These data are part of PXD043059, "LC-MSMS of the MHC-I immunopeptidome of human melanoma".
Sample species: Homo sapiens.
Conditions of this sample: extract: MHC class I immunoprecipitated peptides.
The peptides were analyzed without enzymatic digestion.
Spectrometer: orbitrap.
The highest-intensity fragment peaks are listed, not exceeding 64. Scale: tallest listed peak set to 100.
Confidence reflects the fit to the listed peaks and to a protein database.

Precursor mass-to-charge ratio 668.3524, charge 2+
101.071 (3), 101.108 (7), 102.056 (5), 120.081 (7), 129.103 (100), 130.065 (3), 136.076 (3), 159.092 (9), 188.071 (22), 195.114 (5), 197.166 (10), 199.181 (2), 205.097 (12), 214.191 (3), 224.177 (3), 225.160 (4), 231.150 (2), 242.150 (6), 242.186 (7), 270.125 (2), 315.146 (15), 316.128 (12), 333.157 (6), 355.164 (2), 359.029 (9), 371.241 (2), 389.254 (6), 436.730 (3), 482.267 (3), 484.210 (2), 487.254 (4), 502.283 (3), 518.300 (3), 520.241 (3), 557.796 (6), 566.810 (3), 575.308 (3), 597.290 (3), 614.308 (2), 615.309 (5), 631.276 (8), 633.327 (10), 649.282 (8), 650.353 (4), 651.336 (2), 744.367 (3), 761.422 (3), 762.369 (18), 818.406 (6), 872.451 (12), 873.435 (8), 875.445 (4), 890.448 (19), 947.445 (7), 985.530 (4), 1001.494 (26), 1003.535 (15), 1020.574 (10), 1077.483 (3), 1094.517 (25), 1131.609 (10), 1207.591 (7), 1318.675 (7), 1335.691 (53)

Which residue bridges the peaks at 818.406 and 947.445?
The distance between the peaks is 129.039, which fits the residue mass of glutamate (E), 129.043.

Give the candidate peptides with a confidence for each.
KLFEDKELQW - secure, 99%

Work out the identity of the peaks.
imm(Q) at 101.071 | a1 at 101.108 | imm(E) at 102.056 | imm(F) at 120.081 | imm(W) at 159.092 | y1 at 205.097 | a2 at 214.191 | b2-H2O at 224.177 | b2-NH3 at 225.160 | b2 at 242.186 | y2-H2O at 315.146 | y2-NH3 at 316.128 | y2 at 333.157 | b3-H2O at 371.241 | b3 at 389.254 | b7-H2O^2 at 436.730 | b8^2 at 502.283 | b4 at 518.300 | internal-FEDK at 520.241 | b9-NH3^2 at 557.796 | b5-H2O at 615.309 | b5 at 633.327 | b6 at 761.422 | y6 at 818.406 | b7-H2O at 872.451 | b7-NH3 at 873.435 | y7 at 947.445 | b8-H2O at 985.530 | b8 at 1003.535 | y8-NH3 at 1077.483 | y8 at 1094.517 | b9 at 1131.609 | y9 at 1207.591 | precursor at 1335.691